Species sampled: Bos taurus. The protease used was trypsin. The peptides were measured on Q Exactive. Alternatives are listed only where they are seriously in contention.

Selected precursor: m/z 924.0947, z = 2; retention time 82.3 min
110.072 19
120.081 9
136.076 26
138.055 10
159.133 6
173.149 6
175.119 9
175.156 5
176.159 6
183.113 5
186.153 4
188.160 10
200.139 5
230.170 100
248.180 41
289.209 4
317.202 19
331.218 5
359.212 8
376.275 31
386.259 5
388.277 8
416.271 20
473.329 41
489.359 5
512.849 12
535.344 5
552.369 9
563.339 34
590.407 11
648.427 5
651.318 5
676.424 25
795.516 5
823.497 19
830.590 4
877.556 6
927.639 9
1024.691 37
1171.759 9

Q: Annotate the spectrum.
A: 120.08 immonium F | 230.17 intact tag | 289.21 a1 | 317.20 b1 | 376.28 y1 | 388.28 a2 | 416.27 b2 | 473.33 y2 | 512.85 y5(2+) | 535.34 a3 | 552.37 internal PPK(+229.16) | 563.34 b3 | 648.43 a4 | 676.42 b4 | 823.50 b5 | 830.59 y3 | 927.64 y4 | 1024.69 y5 | 1171.76 y6

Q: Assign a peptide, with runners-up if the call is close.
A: (+229.16)-SVFIFPPK(+229.16)PK(+229.16) (0.99)

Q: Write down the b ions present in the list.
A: b1, b2, b3, b4 and b5.